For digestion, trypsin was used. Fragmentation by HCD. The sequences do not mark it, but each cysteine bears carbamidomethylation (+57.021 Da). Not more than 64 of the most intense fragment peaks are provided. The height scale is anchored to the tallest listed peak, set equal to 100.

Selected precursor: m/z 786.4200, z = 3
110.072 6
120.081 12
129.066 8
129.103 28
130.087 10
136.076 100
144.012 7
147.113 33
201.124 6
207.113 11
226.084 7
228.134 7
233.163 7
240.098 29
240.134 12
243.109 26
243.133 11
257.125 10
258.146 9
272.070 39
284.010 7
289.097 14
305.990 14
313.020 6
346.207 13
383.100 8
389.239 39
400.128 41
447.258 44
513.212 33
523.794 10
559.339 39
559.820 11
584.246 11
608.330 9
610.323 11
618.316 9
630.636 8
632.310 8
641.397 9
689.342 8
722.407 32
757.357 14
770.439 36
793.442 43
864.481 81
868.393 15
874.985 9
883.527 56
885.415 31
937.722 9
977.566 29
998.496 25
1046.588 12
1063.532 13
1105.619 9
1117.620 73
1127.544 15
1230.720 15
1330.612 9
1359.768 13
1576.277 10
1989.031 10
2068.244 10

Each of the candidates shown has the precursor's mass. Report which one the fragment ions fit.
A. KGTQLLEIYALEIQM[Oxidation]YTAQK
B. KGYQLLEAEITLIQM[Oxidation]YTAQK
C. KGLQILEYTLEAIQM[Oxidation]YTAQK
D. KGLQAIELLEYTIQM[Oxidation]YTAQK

A fits best. Matched b and y ions: 16 for A, 8 for B, 10 for C and 8 for D.

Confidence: firm
Labelled peaks: 129.103 = y1-18 | 130.087 = y1-17 | 136.076 = immonium Y | 147.113 = y1 | 243.133 = int LE | 258.146 = y2-17 | 346.207 = y3 | 447.258 = y4 | 523.794 = b9^2+ | 610.323 = y5 | 641.397 = b6 | 757.357 = y6 | 770.439 = b7 | 868.393 = y7-17 | 883.527 = b8 | 885.415 = y7 | 998.496 = y8 | 1046.588 = b9 | 1117.620 = b10 | 1127.544 = y9 | 1230.720 = b11 | 1359.768 = b12